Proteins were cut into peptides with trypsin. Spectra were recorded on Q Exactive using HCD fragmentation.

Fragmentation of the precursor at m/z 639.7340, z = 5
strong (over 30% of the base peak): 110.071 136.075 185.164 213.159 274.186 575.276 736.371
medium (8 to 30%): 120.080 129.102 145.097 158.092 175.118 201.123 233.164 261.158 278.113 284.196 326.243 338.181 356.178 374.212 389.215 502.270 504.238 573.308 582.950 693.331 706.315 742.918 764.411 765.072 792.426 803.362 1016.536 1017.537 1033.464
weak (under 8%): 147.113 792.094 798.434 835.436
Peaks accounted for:
175.118 y1 +R
274.186 y2 +V
389.215 y3 +D
504.238 y4 +D
575.276 y5 +A
706.315 y6 +M
803.362 y7 +P
1033.464 y9 +ET
213.159 b2 +LV
326.243 b3 +L
742.918 b14^2
764.411 b21^3
158.092 y1-NH3
1016.536 b19-NH3^2
185.164 a2
110.071 imm H
Likeliest peptide: LVLVHGARPQIDANLAENHIETPMADDVR (confidence 90%)
Modified residues: none; Calculated mass: 3193.6302 Da; Precursor error: +1.1 ppm; Matched intensity: 55%; Bonds covered: 12 of 28; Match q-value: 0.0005; Neutral mass: 3193.634 Da; Residues the ladder does not order: L1-V2, V4-N14, L15-I20